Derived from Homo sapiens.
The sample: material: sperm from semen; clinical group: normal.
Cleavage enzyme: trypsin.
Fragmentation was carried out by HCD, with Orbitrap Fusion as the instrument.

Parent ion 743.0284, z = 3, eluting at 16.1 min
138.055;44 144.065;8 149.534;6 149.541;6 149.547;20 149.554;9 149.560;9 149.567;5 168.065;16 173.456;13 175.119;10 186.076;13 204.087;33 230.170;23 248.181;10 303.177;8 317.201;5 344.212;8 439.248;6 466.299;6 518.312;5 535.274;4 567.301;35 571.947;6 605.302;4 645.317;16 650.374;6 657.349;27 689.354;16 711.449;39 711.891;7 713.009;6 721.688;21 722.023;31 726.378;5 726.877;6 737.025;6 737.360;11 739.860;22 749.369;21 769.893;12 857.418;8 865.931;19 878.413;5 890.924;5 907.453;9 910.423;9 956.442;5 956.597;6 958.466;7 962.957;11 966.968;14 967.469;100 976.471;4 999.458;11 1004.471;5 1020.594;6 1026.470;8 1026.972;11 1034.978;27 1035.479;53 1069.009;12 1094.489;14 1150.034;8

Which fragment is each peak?
175.119 is y1 | 230.170 is tag ion | 303.177 is y3 | 317.201 is b1 | 535.274 is b3 | 567.301 is y8++ | 726.378 is b9++ | 726.877 is b9++ isotope | 737.025 is precursor-H2O+++ | 737.360 is precursor-NH3+++ | 739.860 is y11++ | 749.369 is b5 | 769.893 is b10++ | 878.413 is b6 | 962.957 is b13++ | 1094.489 is b8

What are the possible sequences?
(tmt)-SMSVDETDK(tmt)SPC(cam)EAGR (0.99)

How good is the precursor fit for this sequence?
Calculated m/z: 743.0294; error: -1.3 ppm.

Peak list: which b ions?
b1, b3, b5, b6, b8, b9, b10 and b13.

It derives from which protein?
Cordon-bleu protein-like 1 (COBLL1, Q53SF7), residues 324 to 339.